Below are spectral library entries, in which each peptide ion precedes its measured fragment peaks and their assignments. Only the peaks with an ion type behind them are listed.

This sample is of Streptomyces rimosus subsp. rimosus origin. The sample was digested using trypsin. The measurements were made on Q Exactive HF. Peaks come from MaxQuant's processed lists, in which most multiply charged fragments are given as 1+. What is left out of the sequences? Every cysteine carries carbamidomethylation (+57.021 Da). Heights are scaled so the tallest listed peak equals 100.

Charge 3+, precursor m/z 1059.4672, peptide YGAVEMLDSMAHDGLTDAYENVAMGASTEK
221.092	63	b2
292.130	98	b3
360.156	26	int(VEM)
363.203	32	a4
377.204	13	y3
391.198	13	b4
464.235	28	y4
520.239	15	b5
592.296	58	y6
723.333	51	y7
794.371	100	y8
893.441	22	y9
1007.484	62	y10
1136.527	38	y11
1299.587	33	y12
1370.627	30	y13
1485.654	19	y14
1586.701	33	y15
1756.812	18	y17
1806.774	14	b17
1871.837	19	y18
2298.005	20	y22
2413.031	21	y23
2526.127	17	y24
2657.159	30	y25
2768.185	17	y26-H2O
2786.201	42	y26
2885.269	16	y27
Probability correct: 99%